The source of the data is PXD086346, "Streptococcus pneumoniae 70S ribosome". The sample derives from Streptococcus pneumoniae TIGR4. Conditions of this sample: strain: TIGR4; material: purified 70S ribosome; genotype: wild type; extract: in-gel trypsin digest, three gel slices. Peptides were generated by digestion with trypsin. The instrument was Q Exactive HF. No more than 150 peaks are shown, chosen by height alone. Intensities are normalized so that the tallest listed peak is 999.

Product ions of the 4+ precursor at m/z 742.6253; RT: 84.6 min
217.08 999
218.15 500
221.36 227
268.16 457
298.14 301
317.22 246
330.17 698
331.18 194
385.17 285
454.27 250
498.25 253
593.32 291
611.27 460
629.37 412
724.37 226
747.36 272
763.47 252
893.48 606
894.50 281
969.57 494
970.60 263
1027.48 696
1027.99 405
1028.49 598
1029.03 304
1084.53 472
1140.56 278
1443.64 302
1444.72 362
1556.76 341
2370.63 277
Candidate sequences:
  ATISVSELLGSESHLYC[+57.0215]QVGKDEFVAK [60%]
Ion assignments:
330.17  int SEL
1027.48  y18++
893.48  y8+
218.15  y2+
268.16  b3-H2O+
1556.76  y13+
593.32  y5+
1140.56  y20++
454.27  b5-H2O+
317.22  y3+